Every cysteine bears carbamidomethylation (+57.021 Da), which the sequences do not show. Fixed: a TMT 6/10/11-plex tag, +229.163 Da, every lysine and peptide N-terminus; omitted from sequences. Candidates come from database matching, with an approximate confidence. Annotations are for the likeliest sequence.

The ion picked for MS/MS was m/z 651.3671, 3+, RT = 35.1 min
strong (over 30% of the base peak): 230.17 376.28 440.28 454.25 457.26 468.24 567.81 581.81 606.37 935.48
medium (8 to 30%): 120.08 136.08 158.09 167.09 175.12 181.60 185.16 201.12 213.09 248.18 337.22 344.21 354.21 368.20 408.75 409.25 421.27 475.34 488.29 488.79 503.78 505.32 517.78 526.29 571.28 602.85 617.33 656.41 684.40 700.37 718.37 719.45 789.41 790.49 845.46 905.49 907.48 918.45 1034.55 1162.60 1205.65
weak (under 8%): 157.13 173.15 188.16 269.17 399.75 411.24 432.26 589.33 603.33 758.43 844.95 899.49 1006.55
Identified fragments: 230.17 = tag ion, 376.28 = y1, 468.24 = b6²⁺, 581.81 = b8²⁺, 935.48 = b6, 505.32 = y2, 368.20 = b4²⁺, 918.45 = b6-NH3, 790.49 = y5, 719.45 = y4, 718.37 = b4-NH3, 517.78 = b7²⁺, 617.33 = b9²⁺, 789.41 = b5-NH3, 907.48 = a6, 488.29 = y2-NH3, 1034.55 = b7, 136.08 = Imm-Y, 1162.60 = b8, 1006.55 = a7, 589.33 = b3-NH3
Peptide candidates:
#1 GRYEAEVQALTEK (0.99)
Share of listed intensity explained: 47%
Cleavages seen: 7 of 12
Protein: Bicaudal D homolog 2 (Drosophila) (Bicd2, Q496Z1)
Protein positions: 474-486
Order not fixed by the main ion series: G1-E4, A5-E6, L10-T11

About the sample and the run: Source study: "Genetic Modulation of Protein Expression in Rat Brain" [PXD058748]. Source species: Rattus norvegicus. The sample: material: whole brain. Digestion of the proteins employed trypsin. Acquisition details: instrument Orbitrap Fusion, fragmentation HCD.